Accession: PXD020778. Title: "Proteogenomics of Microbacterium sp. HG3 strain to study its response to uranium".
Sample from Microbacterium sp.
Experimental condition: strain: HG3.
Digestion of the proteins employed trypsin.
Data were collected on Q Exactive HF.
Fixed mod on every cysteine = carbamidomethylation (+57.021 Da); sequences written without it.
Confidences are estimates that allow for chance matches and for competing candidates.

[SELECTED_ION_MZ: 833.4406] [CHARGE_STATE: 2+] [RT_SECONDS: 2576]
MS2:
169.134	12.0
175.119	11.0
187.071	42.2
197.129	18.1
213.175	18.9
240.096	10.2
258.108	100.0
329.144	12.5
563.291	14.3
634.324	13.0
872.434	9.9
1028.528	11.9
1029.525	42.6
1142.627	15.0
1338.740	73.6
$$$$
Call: DAAAPVLGVTHAPYQR
Estimated confidence: 99%
Alternatives: none
Calculated mass: 1664.8635 Da | Mass error: +1.9 ppm | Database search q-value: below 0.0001 | Observed mass: 1664.867 Da
Interpreted peaks:
175.119  y1
563.291  y4
634.324  y5
872.434  y7
1028.528  y9
187.071  b2
258.108  b3
329.144  b4
240.096  b3-H2O
169.134  int(PV-CO)
197.129  int(PV)